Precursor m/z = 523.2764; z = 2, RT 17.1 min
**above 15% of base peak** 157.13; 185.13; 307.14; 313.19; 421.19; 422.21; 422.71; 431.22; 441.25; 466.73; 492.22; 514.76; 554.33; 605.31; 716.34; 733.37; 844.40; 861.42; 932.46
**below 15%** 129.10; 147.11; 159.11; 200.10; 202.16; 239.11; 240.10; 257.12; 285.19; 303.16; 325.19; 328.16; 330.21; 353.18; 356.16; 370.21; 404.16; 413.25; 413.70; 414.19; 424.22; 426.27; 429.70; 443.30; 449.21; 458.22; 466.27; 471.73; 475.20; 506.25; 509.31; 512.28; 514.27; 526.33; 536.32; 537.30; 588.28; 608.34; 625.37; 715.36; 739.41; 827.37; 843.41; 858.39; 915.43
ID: LAQQIANC(+57.02)K
Confidence: 0.99
Elemental formula: C43H76N14O14S
Calculated mass: 1044.5386 Da
Error: -0.4 ppm
Bond coverage: 8 of 8
Measured neutral mass: 1044.538 Da
Assignments:
147.11: y1
307.14: y2
421.19: y3
492.22: y4
605.31: y5
303.16: y5^2+
733.37: y6
861.42: y7
431.22: y7^2+
932.46: y8
466.73: y8^2+
185.13: b2
313.19: b3
441.25: b4
554.33: b5
625.37: b6
739.41: b7
129.10: y1-H2O
404.16: y3-NH3
475.20: y4-NH3
588.28: y5-NH3
716.34: y6-NH3
844.40: y7-NH3
915.43: y8-NH3
458.22: y8-NH3^2+
424.22: b4-NH3
536.32: b5-H2O
537.30: b5-NH3
608.34: b6-NH3
157.13: a2
285.19: a3
413.25: a4
526.33: a5
514.27: parent-H2O^2+
514.76: parent-NH3^2+
200.10: internal AQ
257.12: internal QQ
328.16: internal AQQ
370.21: internal QQI

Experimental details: The sample: run type: standard. These are HCD spectra. These are synthetic peptides, not a digest.